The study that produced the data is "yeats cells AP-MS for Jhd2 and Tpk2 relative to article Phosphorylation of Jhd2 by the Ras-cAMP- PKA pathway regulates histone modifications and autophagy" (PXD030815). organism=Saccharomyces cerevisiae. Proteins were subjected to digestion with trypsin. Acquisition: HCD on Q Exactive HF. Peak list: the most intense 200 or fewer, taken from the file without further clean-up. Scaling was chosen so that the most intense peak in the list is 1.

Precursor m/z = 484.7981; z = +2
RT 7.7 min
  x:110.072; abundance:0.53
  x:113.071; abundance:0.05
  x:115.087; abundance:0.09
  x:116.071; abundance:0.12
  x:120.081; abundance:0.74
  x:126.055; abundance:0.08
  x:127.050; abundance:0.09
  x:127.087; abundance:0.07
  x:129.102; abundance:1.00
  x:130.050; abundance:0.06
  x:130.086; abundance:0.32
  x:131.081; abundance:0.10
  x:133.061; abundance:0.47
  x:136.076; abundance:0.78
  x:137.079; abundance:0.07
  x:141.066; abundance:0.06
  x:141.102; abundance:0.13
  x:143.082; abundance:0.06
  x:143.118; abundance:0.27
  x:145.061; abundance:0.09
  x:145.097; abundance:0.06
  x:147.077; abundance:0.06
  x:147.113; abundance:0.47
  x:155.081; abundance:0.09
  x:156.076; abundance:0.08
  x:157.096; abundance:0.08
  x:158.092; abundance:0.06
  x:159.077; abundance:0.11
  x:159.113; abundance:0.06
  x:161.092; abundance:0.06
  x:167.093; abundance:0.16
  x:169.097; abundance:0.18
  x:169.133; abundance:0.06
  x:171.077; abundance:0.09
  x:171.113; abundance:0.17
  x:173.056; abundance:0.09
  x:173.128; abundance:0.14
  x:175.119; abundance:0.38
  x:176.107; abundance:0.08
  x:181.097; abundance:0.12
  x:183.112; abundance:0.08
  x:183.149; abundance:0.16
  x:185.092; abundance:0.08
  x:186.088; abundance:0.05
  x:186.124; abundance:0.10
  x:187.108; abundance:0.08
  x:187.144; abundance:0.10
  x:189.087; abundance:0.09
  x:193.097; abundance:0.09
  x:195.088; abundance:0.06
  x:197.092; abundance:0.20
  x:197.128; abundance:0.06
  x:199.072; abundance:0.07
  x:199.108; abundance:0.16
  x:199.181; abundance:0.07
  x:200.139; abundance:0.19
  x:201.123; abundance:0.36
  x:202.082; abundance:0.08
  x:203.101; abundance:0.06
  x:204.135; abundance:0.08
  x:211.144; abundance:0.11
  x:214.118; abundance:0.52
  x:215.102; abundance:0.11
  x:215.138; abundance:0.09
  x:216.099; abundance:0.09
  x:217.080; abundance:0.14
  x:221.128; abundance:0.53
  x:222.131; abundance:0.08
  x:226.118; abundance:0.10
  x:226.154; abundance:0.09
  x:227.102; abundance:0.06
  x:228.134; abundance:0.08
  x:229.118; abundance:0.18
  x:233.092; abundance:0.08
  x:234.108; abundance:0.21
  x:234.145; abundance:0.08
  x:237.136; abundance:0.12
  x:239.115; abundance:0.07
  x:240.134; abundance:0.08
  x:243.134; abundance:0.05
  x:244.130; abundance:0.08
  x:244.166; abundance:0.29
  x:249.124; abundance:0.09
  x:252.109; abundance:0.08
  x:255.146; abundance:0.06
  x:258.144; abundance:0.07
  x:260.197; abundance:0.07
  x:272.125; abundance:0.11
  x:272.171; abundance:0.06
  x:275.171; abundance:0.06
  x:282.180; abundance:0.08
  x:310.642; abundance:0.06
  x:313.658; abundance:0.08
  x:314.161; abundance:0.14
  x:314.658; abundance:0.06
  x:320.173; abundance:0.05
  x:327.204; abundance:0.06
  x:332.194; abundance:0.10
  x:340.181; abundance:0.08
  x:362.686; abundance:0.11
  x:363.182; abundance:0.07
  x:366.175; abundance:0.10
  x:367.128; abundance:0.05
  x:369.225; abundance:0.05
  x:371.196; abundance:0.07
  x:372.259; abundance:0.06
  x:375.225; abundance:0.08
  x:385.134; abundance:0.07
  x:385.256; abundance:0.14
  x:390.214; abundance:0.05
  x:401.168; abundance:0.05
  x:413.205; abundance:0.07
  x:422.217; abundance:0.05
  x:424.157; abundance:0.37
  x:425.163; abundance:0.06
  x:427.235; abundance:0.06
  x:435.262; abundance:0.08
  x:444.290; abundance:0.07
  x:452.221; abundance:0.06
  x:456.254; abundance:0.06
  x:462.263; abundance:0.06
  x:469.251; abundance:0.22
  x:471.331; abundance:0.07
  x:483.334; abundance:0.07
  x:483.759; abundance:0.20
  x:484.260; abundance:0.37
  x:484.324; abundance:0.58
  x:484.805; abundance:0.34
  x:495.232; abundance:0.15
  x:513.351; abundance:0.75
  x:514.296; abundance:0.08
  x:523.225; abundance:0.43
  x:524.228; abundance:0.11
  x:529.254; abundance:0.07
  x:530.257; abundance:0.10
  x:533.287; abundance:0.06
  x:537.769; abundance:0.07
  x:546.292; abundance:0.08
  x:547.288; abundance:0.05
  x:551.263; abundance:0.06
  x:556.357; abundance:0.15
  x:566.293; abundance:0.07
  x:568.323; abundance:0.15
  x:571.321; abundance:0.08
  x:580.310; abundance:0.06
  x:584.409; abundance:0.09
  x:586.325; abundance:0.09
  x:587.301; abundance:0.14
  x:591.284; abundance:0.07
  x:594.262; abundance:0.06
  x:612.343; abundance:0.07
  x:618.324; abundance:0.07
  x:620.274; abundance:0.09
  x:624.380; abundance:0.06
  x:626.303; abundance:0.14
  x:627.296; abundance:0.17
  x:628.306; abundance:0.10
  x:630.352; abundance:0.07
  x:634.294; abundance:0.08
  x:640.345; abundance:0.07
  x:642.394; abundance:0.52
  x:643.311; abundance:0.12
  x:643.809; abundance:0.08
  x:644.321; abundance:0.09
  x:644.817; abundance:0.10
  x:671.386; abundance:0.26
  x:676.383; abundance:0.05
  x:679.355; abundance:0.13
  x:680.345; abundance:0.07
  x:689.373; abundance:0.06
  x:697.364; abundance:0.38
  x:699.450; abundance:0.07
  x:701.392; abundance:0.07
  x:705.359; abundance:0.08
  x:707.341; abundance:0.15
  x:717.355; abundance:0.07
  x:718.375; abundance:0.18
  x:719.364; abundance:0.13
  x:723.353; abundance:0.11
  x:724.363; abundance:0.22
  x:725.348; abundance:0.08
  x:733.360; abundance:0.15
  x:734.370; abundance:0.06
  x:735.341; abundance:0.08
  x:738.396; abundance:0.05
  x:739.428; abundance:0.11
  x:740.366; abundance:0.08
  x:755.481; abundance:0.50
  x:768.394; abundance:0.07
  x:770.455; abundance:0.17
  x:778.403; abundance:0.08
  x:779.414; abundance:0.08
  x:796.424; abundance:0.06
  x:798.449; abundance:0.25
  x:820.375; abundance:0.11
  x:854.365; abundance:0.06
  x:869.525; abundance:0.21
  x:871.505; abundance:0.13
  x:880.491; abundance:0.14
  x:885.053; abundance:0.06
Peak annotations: 147.113: y1; 513.351: y4; 642.394: y5; 755.481: y6; 869.525: y7; 435.262: y7^2; 214.118: b2; 327.204: b3; 129.102: y1-H2O; 130.086: y1-NH3; 624.380: y5-H2O; 197.092: b2-NH3; 186.124: a2
Proposed peptide: VNIEPIRK (prob. 0.98)
Modifications: none; Elemental formula: C43H77N13O12; Monoisotopic mass: 967.5815 Da; Mass error: +0.2 ppm; Share of listed intensity explained: 17%; Backbone bonds with an ion: 5 of 7; Protein: Nuclear segregation protein BFR1 (BFR1, P38934); Location: 151-158; Precursor neutral mass: 967.582 Da; Residues the ladder does not order: P5-R7